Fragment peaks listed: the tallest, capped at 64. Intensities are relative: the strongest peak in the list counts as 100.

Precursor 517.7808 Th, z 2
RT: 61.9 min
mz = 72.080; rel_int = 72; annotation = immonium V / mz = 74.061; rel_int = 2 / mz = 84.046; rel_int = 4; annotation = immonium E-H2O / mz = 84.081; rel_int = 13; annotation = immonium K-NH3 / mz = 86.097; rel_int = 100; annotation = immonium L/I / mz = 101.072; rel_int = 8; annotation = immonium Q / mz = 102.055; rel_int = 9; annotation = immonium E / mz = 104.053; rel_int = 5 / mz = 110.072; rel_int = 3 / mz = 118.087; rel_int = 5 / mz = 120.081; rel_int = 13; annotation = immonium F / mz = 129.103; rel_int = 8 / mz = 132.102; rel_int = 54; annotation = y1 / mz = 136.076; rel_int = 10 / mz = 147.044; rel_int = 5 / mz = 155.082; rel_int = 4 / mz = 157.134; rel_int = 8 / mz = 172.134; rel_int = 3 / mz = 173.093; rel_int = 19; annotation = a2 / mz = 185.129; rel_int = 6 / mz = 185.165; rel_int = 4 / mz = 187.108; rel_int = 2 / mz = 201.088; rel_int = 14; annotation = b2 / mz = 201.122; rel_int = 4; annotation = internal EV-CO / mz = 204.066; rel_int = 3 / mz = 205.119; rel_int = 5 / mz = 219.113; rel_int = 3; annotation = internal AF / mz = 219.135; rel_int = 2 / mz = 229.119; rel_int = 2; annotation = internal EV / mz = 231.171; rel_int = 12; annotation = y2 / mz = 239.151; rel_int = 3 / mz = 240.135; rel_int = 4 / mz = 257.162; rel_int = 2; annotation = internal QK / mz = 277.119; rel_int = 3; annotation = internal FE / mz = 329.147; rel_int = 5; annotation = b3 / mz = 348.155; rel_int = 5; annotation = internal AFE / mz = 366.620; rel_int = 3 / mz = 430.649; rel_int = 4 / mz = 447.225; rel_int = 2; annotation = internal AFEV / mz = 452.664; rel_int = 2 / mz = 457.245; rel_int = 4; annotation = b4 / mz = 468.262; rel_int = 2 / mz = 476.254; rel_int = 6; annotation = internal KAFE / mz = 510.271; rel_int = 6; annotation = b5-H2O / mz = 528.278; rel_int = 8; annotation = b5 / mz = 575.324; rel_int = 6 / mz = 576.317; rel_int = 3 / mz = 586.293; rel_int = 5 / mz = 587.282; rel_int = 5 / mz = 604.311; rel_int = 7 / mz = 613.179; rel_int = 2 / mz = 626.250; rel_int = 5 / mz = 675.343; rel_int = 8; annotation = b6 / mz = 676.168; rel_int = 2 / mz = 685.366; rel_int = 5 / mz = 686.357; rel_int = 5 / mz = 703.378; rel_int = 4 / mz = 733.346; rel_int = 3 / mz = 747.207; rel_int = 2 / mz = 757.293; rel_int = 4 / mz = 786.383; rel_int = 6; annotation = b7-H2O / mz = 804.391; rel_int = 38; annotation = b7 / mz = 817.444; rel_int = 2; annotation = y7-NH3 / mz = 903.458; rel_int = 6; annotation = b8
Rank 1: AEQKAFEVI, very high, 99%
Precursor error: +2.5 ppm
Explained intensity: 74%
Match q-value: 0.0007
Organism: Homo sapiens
Observed mass: 1033.547 Da

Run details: The sample was taken from Homo sapiens. Experimental condition: extract: MHC class I immunoprecipitated peptides. Peptides analyzed as is, no protease digest. Recorded on orbitrap.